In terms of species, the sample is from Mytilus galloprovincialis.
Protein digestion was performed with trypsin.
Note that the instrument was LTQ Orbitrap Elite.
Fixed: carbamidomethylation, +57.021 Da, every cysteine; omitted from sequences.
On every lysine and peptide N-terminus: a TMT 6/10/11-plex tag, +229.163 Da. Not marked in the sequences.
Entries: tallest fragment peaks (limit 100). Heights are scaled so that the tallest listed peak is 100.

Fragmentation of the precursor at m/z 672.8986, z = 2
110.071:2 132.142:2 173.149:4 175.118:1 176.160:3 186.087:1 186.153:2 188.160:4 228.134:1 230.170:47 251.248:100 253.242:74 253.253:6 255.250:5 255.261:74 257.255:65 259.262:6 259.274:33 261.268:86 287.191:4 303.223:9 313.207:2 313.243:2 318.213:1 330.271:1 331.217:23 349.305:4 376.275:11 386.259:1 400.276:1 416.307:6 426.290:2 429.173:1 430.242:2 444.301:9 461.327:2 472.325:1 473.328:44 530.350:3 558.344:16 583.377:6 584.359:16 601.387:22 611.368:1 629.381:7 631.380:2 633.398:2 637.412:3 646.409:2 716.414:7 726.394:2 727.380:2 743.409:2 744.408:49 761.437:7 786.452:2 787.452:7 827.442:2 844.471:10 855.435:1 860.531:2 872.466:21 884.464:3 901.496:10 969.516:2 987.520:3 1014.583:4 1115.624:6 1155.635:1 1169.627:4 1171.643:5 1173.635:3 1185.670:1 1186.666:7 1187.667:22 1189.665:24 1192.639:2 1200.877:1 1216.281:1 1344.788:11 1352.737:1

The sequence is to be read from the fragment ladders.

Since the precursor at m/z 672.8986 has charge 2+, its neutral mass is 1343.783 Da.

y ions: C-terminus first, starting mass water plus a proton (19.018):
y1 376.275: +357.257 = K(+229.16)
y2 473.328: +97.053 = P
y3 601.387: +128.059 = Q
y4 716.414: +115.027 = D
y5 787.452: +71.038 = A
y6 901.496: +114.044 = N
y7 1014.583: +113.087 = L/I
Last y -> MH+ (whole peptide): 330.21 = T with the terminal +229.16

Reading the b ions from the N-terminus, with a proton (1.007) as the start:
b1 331.217: +330.210 = T with the terminal +229.16
b2 444.301: +113.084 = L/I
b3 558.344: +114.043 = N
b4 629.381: +71.037 = A
b5 744.408: +115.027 = D
b6 872.466: +128.058 = Q
b7 969.516: +97.050 = P
From the last b ion up to MH+ less water: 357.26 = K(+229.16)

Match: TINADQPK, calculated mass 1343.781 Da. The mass differences alone cannot distinguish L from I.

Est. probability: 0.99
Peak assignments:
mz,ion
230.170,cleaved tag
303.223,a1
331.217,b1
376.275,y1
416.307,a2
426.290,b2-H2O
429.173,int(NADQ)
444.301,b2
473.328,y2
530.350,a3
558.344,b3
583.377,y3-H2O
584.359,y3-NH3
601.387,y3
611.368,b4-H2O
629.381,b4
716.414,y4
726.394,b5-H2O
727.380,b5-NH3
744.408,b5
787.452,y5
844.471,a6
855.435,b6-NH3
872.466,b6
884.464,y6-NH3
901.496,y6
969.516,b7
1014.583,y7
1344.788,parent